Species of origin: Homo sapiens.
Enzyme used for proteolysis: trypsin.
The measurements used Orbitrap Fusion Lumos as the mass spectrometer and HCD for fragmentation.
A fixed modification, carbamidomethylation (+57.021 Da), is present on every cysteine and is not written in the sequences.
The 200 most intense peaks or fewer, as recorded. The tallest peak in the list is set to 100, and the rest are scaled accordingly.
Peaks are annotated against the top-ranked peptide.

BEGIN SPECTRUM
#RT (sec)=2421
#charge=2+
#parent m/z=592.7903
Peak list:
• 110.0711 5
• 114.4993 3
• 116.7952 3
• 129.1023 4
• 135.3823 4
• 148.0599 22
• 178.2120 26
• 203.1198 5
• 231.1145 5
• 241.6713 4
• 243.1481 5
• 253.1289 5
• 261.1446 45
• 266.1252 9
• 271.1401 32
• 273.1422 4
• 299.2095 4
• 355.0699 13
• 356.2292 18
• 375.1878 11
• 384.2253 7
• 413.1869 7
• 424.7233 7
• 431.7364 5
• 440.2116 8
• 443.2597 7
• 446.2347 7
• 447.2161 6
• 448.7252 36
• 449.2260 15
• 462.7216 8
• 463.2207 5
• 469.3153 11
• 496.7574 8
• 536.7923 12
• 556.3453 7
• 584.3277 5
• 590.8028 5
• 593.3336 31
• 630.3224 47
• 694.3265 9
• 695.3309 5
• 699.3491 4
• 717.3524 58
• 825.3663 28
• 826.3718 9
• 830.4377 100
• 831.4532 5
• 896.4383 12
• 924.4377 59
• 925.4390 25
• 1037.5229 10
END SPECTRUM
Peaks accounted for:
- 110.0711: immonium H
- 148.0599: y1
- 261.1446: y2
- 266.1252: b2
- 413.1869: b6^2+
- 462.7216: b7^2+
- 463.2207: b7^2+ isotope
- 694.3265: b5
- 695.3309: b5 isotope
- 825.3663: b6
- 826.3718: b6 isotope
- 896.4383: a7
- 924.4377: b7
- 925.4390: b7 isotope
- 1037.5229: b8
ID: HQK(gg)GEMVLE 99%
Modified residues: a diglycine remnant of ubiquitin on K3
Theoretical neutral mass: 1183.5656 Da
Precursor mass error: +0.4 ppm
Bonds covered: 5 of 8
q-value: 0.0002
Taxon: Homo sapiens
Neutral mass: 1183.566 Da
Residues whose order the peaks leave open: H1-Q2, K3-E5